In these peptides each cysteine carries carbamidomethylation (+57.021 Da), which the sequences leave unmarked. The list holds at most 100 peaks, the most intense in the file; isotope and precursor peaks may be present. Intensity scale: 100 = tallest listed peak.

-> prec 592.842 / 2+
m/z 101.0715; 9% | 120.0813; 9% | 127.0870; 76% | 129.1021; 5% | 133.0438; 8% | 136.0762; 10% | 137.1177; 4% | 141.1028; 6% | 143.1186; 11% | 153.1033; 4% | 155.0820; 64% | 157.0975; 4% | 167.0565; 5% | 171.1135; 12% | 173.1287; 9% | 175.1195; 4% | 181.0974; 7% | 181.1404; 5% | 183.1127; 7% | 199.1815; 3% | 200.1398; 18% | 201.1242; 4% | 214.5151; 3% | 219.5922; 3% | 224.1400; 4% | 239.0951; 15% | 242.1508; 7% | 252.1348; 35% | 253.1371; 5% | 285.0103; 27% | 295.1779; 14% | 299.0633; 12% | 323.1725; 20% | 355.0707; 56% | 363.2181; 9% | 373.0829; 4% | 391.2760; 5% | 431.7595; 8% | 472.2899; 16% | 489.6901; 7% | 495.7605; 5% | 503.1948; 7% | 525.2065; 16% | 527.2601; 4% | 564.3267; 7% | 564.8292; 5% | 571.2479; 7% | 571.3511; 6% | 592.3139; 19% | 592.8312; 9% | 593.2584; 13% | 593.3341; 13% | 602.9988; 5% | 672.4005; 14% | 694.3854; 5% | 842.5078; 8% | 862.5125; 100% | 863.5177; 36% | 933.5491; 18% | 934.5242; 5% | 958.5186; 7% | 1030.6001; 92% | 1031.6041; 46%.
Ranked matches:
* GPPAPSSSLPIR[Label:13C(6)] | 0.99
Mods: a heavy SILAC label on R12
Chemical formula: C46[13C]6H87N15O16
Intensity explained: 57%
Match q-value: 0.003
Source protein: RNA polymerase II subunit A C-terminal domain phosphatase (CTDP1, Q9Y5B0)
Protein positions: 788-799
Neutral mass: 1183.669 Da
Identified fragments:
- a2, 127.0870
- b2, 155.0820
- internal SL-CO, 173.1287
- y1, 181.1404
- internal SL-H2O, 183.1127
- internal SL, 201.1242
- a3, 224.1400
- b3, 252.1348
- b3 13C, 253.1371
- a4, 295.1779
- b4, 323.1725
- y3, 391.2760
- y8++, 431.7595
- y11++, 564.3267
- y11++ 13C, 564.8292
- y8, 862.5125
- y8 13C, 863.5177
- y9, 933.5491
- y10, 1030.6001
- y10 13C, 1031.6041

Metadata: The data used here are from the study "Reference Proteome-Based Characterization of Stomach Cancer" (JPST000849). Organism: Homo sapiens. Conditions of this sample: strain: SNU-5; material: cells; health: stomach cancer; fraction: fraction 7. Digestion: trypsin. Fragmentation: HCD; instrument: Q Exactive.